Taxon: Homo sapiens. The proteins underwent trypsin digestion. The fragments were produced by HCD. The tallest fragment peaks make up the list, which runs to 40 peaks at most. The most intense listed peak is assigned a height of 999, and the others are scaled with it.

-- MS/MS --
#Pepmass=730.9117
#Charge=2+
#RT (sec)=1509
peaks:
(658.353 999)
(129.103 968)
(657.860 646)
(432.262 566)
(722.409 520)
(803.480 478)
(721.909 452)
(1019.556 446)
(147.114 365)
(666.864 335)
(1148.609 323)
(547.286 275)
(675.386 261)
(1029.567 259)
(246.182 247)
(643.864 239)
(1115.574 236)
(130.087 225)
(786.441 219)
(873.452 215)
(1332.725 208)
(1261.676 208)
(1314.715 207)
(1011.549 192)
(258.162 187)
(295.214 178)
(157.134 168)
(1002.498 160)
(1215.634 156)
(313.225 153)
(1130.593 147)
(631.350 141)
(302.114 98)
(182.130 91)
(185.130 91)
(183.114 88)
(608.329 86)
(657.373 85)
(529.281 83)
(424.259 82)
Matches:
1. KALETDKKDWVK: 99%
Mods: none; Formula: C66H109N17O20; Precursor mass error: +3.7 ppm; Intensity explained: 91%; Bond coverage: 10 of 11; Taxon: Homo sapiens; Neutral mass: 1459.809 Da; Stretches of unproven order: T5-D6
Interpreted peaks: y1-H2O (129.103), y1-NH3 (130.087), y1 (147.114), AL-CO internal (157.134), b2-H2O (182.130), b2-NH3 (183.114), AL internal (185.130), y2 (246.182), b3-H2O (295.214), DW internal (302.114), b3 (313.225), b4-H2O (424.259), y3 (432.262), y4-H2O (529.281), y4 (547.286), b10++ (608.329), y10++ (631.350), y5-H2O (657.373), b11++ (657.860), b6 (658.353), y11++ (666.864), y5 (675.386), parent-H2O++ (721.909), parent-NH3++ (722.409), b7 (786.441), y6 (803.480), b9-H2O (1011.549), y8 (1019.556), b9 (1029.567), y9-H2O (1130.593), y9 (1148.609), b10 (1215.634), y10 (1261.676), b11 (1314.715), y11 (1332.725)